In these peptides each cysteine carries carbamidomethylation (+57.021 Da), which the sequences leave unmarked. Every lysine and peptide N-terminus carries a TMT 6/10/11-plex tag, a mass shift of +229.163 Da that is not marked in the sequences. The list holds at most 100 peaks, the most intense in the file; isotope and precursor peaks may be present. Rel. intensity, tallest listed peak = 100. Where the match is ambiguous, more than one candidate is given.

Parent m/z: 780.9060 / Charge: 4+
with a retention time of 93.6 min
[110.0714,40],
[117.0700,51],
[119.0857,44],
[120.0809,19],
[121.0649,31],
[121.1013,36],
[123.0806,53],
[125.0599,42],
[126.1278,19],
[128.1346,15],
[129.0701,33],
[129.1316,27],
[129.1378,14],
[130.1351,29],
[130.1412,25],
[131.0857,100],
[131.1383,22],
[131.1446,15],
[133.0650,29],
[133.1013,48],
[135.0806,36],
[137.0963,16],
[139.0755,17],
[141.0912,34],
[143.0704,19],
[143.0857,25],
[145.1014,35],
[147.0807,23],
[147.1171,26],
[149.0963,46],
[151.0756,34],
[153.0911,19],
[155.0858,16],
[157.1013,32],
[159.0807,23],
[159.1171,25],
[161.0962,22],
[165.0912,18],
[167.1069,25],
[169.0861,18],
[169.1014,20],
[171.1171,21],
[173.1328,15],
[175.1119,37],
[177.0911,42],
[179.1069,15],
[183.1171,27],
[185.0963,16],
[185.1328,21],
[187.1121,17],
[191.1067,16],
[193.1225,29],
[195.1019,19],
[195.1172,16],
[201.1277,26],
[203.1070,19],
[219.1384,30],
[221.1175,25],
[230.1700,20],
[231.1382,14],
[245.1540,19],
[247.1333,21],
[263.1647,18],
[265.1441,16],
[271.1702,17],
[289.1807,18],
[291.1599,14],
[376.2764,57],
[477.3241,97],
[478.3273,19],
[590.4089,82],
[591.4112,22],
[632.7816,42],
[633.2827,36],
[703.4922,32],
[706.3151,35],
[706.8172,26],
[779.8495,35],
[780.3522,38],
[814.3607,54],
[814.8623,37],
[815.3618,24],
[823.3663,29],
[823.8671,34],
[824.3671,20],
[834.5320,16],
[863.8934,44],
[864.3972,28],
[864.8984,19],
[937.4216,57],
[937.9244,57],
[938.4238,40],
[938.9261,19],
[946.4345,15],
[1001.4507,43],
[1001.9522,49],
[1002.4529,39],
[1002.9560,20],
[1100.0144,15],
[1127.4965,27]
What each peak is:
- y1, 376.2764
- y2, 477.3241
- y3, 590.4089
- y4, 703.4922
- y5, 834.5320
- b7, 1127.4965
- b8^2, 632.7816
- b9^2, 706.3151
- b11^2, 823.3663
- b13^2, 937.4216
- b14^2, 1001.4507
- b11-H2O^2, 814.3607
- b12-H2O^2, 863.8934
- imm. H, 110.0714
- imm. F, 120.0809
- tag ion, 230.1700
- reporter ion, 126.1278
- reporter ion, 128.1346
- reporter ion, 129.1316
- reporter ion, 129.1378
- reporter ion, 130.1351
- reporter ion, 130.1412
- reporter ion, 131.1383
- reporter ion, 131.1446
- y2 isotope, 478.3273
- y3 isotope, 591.4112
- b8^2 isotope, 633.2827
- b9^2 isotope, 706.8172
- b11-H2O^2 isotope, 814.8623
- b11-H2O^2 2nd isotope, 815.3618
- b11^2 isotope, 823.8671
- b11^2 2nd isotope, 824.3671
- b12-H2O^2 isotope, 864.3972
- b12-H2O^2 2nd isotope, 864.8984
- b13^2 isotope, 937.9244
- b13^2 2nd isotope, 938.4238
- b13^2 3rd isotope, 938.9261
- b14^2 isotope, 1001.9522
- b14^2 2nd isotope, 1002.4529
- b14^2 3rd isotope, 1002.9560
Putative peptide: VMYMDEEHFFSVEQITAMLLTK
Confidence: high
Competing matches: none found
Modifications: only the fixed ones | Mass error: +5.2 ppm | Matched intensity: 45% | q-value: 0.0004 | From protein: Heat shock protein 105 kDa (Hsph1, Q61699) | Protein's organism: Mus musculus

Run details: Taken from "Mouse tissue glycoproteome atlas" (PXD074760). organism=Mus musculus. This study builds a tissue-resolved N-glycoproteome and proteome atlas of adult male and female C57BL/6N mice across 19 tissues to find sex-linked glycosylation differences. For each tissue, digests from five male and five female mice plus a pooled reference were TMT11plex-labelled, then analysed as HILIC-enriched glycopeptide and unenriched peptide fractions. Conditions of this sample: strain: C57BL/6N; material: small intestine; extract: glycopeptide enriched (ZIC-HILIC); sex: 5 male and 5 female mice plus pooled reference in one TMT set. Peptides were generated by digestion with trypsin. These are HCD spectra acquired on Orbitrap Exploris 240.